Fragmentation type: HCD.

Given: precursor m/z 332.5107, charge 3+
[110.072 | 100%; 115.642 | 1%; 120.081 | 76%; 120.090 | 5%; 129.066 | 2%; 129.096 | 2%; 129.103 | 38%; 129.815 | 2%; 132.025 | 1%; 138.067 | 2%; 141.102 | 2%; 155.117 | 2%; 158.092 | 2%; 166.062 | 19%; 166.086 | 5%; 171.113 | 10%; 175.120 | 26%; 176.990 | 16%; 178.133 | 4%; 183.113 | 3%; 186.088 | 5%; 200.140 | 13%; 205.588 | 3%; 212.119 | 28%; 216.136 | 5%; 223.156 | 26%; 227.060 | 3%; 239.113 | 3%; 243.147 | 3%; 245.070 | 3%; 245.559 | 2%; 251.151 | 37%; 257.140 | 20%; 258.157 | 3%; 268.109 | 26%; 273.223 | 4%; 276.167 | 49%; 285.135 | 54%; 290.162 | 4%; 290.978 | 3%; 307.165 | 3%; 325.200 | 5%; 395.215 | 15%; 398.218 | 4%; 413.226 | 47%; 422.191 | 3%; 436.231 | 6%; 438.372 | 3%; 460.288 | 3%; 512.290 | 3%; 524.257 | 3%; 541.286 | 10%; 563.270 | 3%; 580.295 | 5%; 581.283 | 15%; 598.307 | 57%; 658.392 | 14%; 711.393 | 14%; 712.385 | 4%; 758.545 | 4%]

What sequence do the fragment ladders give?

Given a precursor m/z of 332.5107 and a charge of 3+, the neutral mass equals 994.510 Da.

y series, C-terminal end first, starting from the mass of water plus a proton (19.018):
y1 175.120: +156.102 = R
y2 276.167: +101.047 = T
y3 413.226: +137.059 = H
y4 541.286: +128.060 = Q
y5 598.307: +57.021 = G
y6 711.393: +113.086 = L/I
Interval from the last y ion to the full peptide (MH+): 284.12 = tentatively F + H, order unknown

From the N-terminus, the b series, with one proton (1.007) as its origin:
b2 285.135: +284.128 = tentatively F + H, order unknown
b3 398.218: +113.083 = L/I

These singly charged ions give only part of the sequence: [284.128]LGQHTR. L stands for leucine or isoleucine, which have the same mass.

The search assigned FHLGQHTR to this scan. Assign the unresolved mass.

FH weighs 284.127, for the gap of 284.128.
Total: 994.510 Da calculated, 994.510 Da from the precursor.

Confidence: very high
Peak annotations:
175.120,y1
276.167,y2
413.226,y3
541.286,y4
598.307,y5
711.393,y6
285.135,b2
398.218,b3
158.092,y1-NH3
258.157,y2-H2O
395.215,y3-H2O
524.257,y4-NH3
580.295,y5-H2O
581.283,y5-NH3
257.140,a2
171.113,int(LG)
186.088,int(GQ)
223.156,int(HL-CO)
239.113,int(HT)
251.151,int(HL)
436.231,int(HLGQ)
110.072,immonium H
120.081,immonium F